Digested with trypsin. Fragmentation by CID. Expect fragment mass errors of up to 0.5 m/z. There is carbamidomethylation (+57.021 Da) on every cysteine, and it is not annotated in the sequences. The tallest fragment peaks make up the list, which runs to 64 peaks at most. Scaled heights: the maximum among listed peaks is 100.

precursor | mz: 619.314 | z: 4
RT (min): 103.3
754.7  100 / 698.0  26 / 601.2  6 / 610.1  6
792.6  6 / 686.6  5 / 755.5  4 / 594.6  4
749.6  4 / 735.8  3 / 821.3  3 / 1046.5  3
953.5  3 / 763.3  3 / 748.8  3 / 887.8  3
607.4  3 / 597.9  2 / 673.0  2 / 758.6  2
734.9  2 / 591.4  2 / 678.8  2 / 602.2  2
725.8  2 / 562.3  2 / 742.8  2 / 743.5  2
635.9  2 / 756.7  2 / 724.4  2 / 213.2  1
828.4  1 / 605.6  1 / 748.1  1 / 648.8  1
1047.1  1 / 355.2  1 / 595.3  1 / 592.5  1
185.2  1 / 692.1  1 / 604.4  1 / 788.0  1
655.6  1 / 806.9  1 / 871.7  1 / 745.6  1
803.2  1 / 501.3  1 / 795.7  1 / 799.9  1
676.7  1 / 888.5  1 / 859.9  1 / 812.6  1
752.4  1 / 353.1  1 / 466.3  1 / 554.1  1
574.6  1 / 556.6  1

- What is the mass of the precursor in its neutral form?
  The value is 2473.227 Da, the product of (m/z − 1.00728) and 4.

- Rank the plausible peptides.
  VIGIGEMGLDYHWDK(+8.01)SPADVQK(+8.01), probability 99%

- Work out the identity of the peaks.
  953.5 y16^2, 1046.5 y18^2, 698.0 y18^3, 754.7 y20^3, 792.6 y21^3

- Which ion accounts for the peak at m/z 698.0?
  The peak at m/z 698.0 belongs to y18^3, i.e. the last 18 residues (GEMGLDYHWDKSPADVQK), charge 3+.

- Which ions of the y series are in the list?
  y16, y18, y20 and y21.

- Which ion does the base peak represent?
  That's y20^3 at m/z 754.7, in other words the last 20 residues (GIGEMGLDYHWDKSPADVQK), charge 3+.

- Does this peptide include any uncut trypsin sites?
  No, none.